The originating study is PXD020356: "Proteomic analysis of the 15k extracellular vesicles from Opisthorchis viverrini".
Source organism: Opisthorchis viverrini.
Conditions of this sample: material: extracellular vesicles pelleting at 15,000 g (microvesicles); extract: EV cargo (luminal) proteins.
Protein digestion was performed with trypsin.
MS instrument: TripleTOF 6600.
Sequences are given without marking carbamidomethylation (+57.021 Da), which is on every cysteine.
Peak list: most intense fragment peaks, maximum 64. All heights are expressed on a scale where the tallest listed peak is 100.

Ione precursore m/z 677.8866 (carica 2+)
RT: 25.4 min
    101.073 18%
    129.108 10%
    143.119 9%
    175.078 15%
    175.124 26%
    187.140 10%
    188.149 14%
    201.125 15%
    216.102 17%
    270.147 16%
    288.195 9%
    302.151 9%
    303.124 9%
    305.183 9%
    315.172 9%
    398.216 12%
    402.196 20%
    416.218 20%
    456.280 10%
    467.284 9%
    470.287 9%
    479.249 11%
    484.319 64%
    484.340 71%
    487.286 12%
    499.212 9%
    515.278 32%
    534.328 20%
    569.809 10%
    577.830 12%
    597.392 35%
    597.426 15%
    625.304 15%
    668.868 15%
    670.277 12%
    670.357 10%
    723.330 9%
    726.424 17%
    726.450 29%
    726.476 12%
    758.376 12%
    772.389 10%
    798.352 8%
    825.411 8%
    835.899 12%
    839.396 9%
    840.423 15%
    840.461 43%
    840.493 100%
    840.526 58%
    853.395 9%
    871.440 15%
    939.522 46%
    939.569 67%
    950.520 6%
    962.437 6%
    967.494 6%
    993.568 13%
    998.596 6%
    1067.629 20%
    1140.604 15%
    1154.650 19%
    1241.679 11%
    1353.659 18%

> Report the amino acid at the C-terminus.
Arginine, symbol R.

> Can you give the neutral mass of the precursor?
Take the m/z, subtract 1.00728, multiply what remains by 2, and you get 1353.759 Da.

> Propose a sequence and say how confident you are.
  LSSQVNELPVIR - very strong, 99%

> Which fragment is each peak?
b2 (201.125), b3-H2O (270.147), internal SSQV (402.196), b4 (416.218), y8²⁺ (470.287), y4 (484.319), a5 (487.286), b5 (515.278), y10²⁺ (577.830), y6 (726.450), b7 (758.376), y7 (840.493), b8 (871.440), y8 (939.569), y9 (1067.629), y10 (1154.650), y11 (1241.679)

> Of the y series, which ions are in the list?
y4, y6, y7, y8, y9, y10 and y11.